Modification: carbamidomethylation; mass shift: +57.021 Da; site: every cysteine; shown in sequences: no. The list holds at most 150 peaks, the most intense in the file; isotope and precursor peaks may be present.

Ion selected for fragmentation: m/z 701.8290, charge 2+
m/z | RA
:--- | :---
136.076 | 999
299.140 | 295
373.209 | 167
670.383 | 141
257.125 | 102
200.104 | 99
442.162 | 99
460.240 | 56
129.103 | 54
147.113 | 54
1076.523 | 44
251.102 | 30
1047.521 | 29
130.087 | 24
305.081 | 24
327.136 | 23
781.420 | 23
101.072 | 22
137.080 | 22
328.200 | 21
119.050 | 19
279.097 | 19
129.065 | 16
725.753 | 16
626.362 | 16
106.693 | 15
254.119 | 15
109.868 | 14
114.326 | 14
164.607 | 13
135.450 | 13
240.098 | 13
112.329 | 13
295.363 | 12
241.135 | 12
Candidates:
1. YYDYQPLSPEK | 99%
Modifications: none | Precursor mass error: -1.3 ppm | Explained intensity: 81% | Bond coverage: 6 of 10 | Protein match: Formate dehydrogenase (SMACR_02657, A0A8S9A2M9) | Location: 267-277 | Taxon: Sordaria macrospora | Order taken from the database: Y4-Q5, P6-L7, P9-E10
Peak identities:
- immonium Q, 101.072
- y1-H2O, 129.103
- y1-NH3, 130.087
- immonium Y, 136.076
- immonium Y+i, 137.080
- y1, 147.113
- internal-YD-CO, 251.102
- internal-YD, 279.097
- a2, 299.140
- b2, 327.136
- y3, 373.209
- b3, 442.162
- y4, 460.240
- y6, 670.383
- y7-NH3, 781.420
- y9, 1076.523

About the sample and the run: The biological source of the sample is Sordaria macrospora. Proximity labeling (BioID) with a smaller miniTurboID biotin ligase was tested in the filamentous fungus Sordaria macrospora, using the STRIPAK interactor SCI1 as bait. Strains expressing SCI1-TurboID, SCI1-miniTurboID (complementing a sci1 deletion) or free TurboID (control) were grown in three biological replicates, and biotinylated proteins were enriched and identified by label-free LC-MS. Conditions of this sample: material: mycelium, biotin affinity-enriched proteins; medium: Biomalt maize medium. The proteins were cleaved with trypsin. Spectra from Q Exactive HF. Where isotope peaks gave a fragment's charge, it was converted to its singly charged m/z.